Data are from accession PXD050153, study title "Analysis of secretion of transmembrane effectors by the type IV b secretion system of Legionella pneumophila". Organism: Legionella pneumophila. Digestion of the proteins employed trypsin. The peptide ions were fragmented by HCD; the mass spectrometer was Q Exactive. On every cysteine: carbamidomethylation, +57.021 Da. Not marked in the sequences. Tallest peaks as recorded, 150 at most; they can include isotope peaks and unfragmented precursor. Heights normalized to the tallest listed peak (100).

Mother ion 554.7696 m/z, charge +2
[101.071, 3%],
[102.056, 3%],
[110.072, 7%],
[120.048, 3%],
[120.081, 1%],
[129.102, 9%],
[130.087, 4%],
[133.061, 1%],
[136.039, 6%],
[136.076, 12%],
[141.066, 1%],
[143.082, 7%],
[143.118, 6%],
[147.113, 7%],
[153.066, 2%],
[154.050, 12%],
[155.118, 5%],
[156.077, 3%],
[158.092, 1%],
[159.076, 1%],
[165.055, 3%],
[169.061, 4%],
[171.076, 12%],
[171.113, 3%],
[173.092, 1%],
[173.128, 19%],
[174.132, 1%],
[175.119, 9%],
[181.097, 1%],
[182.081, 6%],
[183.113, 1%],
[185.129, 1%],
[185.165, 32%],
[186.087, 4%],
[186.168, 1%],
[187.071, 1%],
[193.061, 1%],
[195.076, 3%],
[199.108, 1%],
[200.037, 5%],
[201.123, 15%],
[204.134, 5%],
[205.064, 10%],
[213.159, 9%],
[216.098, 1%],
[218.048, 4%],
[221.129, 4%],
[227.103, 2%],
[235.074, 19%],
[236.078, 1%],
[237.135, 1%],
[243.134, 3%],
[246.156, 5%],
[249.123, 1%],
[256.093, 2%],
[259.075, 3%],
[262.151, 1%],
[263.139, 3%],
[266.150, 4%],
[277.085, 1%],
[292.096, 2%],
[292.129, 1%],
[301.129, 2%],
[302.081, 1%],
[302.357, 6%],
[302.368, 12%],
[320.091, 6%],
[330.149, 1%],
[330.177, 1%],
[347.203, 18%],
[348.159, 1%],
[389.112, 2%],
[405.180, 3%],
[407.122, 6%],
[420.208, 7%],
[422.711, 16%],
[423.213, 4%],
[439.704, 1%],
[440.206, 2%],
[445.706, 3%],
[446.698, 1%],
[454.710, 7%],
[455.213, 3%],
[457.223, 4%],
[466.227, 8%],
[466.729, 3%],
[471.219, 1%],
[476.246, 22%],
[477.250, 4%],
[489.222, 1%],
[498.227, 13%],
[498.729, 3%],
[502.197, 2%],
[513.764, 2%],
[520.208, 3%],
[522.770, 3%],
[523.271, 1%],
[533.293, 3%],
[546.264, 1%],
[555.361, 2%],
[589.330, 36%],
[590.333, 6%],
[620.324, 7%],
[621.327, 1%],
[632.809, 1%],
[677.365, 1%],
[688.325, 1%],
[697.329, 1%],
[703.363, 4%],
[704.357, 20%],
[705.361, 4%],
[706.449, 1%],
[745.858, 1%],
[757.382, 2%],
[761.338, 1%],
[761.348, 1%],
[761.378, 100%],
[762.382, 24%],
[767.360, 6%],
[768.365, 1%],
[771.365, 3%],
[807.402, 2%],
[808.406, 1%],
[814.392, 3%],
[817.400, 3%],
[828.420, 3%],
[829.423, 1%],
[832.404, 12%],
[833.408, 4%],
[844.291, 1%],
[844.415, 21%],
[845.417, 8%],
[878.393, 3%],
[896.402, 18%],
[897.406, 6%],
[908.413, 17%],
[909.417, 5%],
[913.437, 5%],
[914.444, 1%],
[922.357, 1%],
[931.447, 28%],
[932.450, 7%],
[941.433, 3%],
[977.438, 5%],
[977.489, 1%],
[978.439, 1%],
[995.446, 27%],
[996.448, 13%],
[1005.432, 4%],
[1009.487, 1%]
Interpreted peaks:
y1	175.119
y2	246.156
y3	347.203
y4	476.246
y5	589.330
y6	704.357
y7	761.378
y8	908.413
y8^2	454.710
y9	995.446
y9^2	498.227
b2	201.123
b3	348.159
b4	405.180
b5	520.208
y1-NH3	158.092
y3-NH3	330.177
y8-CH4SO	844.415
y8-CH4SO^2	422.711
y8-H2O^2	445.706
y9-CH4SO	931.447
y9-H2O	977.438
y9-CH4SO^2	466.227
y9-H2O^2	489.222
b2-H2O	183.113
b3-H2O	330.149
b5-H2O	502.197
a2	173.128
parent-CH4SO^2	522.770
internal TA	173.092
internal M[+15.9949]G	205.064
internal SM[+15.9949]	235.074
internal IE	243.134
internal SM[+15.9949]G	292.096
internal M[+15.9949]GD	320.091
internal SM[+15.9949]GD	407.122
immonium E	102.056
a2+i	174.132
internal SM[+15.9949]+i	236.078
y8-CH4SO^2+i	423.213
y8^2+i	455.213
y9-CH4SO^2+i	466.729
y4+i	477.250
y9^2+i	498.729
parent-CH4SO^2+i	523.271
y5+i	590.333
y6+i	705.361
y7+i	762.382
y8-CH4SO+i	845.417
y8+i	909.417
y9-CH4SO+i	932.450
y9-H2O+i	978.439
y9+i	996.448
Proposed sequence: ISM[+15.9949]GDIETAR
Estimated confidence: 99%
Modifications: oxidation on M3; Formula: C44H77N13O18S; Monoisotopic mass: 1107.5230 Da; Precursor mass error: +1.5 ppm; Backbone bonds with an ion: 9 of 9; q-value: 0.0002; Termini: one end was not made by the enzyme